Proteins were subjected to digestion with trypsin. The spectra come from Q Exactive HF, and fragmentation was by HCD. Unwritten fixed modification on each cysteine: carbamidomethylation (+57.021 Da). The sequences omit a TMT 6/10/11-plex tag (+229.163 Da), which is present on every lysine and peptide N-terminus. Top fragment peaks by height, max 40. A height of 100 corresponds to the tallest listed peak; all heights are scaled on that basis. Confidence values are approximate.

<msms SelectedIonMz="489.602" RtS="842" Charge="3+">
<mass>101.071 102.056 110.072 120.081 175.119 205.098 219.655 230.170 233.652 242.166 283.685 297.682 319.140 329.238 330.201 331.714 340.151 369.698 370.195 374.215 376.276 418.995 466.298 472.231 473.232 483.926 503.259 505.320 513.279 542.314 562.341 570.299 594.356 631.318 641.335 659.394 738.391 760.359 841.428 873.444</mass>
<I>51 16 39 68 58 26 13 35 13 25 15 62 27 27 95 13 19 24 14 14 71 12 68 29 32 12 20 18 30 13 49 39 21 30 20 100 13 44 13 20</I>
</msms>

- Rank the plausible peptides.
  VHQLEQEQAR, very strong, 99%

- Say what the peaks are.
  imm(Q) 101.071
imm(E) 102.056
imm(H) 110.072
y1 175.119
whole tag 230.170
b2++ 233.652
b3++ 297.682
b1 329.238
y3 374.215
b2 466.298
parent-NH3+++ 483.926
y4 503.259
b3 594.356
y5 631.318
y6 760.359
y7 873.444

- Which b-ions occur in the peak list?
  b1, b2 and b3.